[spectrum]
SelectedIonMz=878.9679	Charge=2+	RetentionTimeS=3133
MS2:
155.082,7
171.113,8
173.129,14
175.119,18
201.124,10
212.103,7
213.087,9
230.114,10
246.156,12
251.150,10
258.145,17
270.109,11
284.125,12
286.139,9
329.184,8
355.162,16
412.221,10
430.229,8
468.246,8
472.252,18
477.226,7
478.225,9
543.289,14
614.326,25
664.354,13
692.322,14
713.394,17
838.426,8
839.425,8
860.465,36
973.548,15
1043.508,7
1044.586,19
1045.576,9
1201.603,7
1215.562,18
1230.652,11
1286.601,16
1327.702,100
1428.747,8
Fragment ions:
155.082,PG internal
171.113,LG internal
173.129,a2
175.119,y1
201.124,b2
212.103,GAT-H2O internal
230.114,GAT internal
246.156,y2
258.145,b3
284.125,PGE internal
329.184,b4
355.162,PGEA internal
412.221,b5-H2O
430.229,b5
468.246,PGEAI internal
472.252,y4
543.289,y5
614.326,y6
664.354,y13 2+
713.394,y7
860.465,y8
973.548,y9
1044.586,y10
1230.652,y12
1327.702,y13
1428.747,y14
Best candidate: SLGATPGEAIFVAAPEAR [99%]
Modified residues: none | Theoretical neutral mass: 1755.9155 Da | Share of listed intensity explained: 76% | From protein: Dioxygenase (FRAAL0273, Q0RTZ5) | Residues: 366-383 | Taxon: Frankia alni | Precursor neutral mass: 1755.921 Da

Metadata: The sample was prepared from Frankia alni ACN14a. Sample conditions: strain: ACN14a. The protein sample was treated with trypsin for digestion. MS used: Q Exactive.